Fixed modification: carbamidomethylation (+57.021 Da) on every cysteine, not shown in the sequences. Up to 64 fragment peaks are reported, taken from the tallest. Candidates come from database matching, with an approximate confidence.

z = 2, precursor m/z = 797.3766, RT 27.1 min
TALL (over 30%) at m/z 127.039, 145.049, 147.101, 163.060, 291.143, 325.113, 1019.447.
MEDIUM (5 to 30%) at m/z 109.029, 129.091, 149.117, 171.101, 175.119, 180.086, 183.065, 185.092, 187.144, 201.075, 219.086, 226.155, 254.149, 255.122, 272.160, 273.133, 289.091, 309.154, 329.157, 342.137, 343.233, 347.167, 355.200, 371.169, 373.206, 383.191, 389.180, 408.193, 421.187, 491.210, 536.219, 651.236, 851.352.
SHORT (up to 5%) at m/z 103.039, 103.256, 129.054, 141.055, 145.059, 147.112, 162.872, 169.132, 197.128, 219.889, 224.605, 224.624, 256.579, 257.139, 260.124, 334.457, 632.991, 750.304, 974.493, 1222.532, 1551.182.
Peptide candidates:
1. GTITTTPATVDDCNK 0.90
PTMs: only the fixed ones
Calculated monoisotopic mass: 1592.7352 Da
Share of listed intensity explained: 13%
Cleavages seen: 9 of 14
Observed mass: 1592.739 Da
Cleavage: one end was not made by the enzyme
Fragment matches:
147.11: y1
254.15: b3-18
272.16: b3
355.20: b4-18
373.21: b4
421.19: y3
536.22: y4
651.24: y5
750.30: y6
851.35: y7
1019.45: y9

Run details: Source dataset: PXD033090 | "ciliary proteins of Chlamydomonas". Source species: Chlamydomonas reinhardtii. Experimental condition: strain: 21gr (CC-1690, mt+); genotype: wild type; material: cilia. The sample was digested using trypsin. Note that the data were acquired on Q Exactive HF with HCD fragmentation.